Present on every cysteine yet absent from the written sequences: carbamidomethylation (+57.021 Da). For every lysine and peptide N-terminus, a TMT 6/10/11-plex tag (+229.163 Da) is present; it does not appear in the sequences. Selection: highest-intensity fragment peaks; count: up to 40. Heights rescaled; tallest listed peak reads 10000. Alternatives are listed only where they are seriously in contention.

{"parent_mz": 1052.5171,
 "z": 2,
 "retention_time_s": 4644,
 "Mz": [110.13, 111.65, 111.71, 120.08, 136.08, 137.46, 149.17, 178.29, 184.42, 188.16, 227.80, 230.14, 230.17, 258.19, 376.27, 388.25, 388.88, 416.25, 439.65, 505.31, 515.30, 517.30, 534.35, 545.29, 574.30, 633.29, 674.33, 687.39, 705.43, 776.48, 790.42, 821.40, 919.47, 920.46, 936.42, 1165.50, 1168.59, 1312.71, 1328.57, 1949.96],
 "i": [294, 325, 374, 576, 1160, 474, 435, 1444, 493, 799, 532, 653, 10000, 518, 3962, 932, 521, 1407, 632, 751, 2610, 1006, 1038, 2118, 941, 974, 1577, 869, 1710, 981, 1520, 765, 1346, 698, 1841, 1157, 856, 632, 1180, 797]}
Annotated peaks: tag ion 230.17; y1 376.27; b2 545.29; b5 936.42; y4 705.43; b3 674.33; b1 416.25; b8 1328.57; imm(Y) 136.08; b7 1165.50; a2 517.30; y5 776.48; a1 388.25; y8 1168.59; b4 821.40; y2 505.31; imm(F) 120.08
Putative peptide: WEEFDDNYASLEK
Confidence: 0.99
Modifications: only the fixed ones
Calculated monoisotopic mass: 2103.0202 Da
Error: -0.3 ppm
Share of listed intensity explained: 63%
Bonds covered: 10 of 12
From protein: Nesprin-2 (Syne2, Q6ZWQ0)

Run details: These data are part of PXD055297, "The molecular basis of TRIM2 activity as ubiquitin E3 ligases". The study's record names Homo sapiens and Mus musculus. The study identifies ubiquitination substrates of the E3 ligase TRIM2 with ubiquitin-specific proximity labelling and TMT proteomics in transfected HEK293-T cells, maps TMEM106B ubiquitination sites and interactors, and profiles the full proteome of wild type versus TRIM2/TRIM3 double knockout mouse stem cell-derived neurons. Protease used: trypsin. Fragmented by HCD.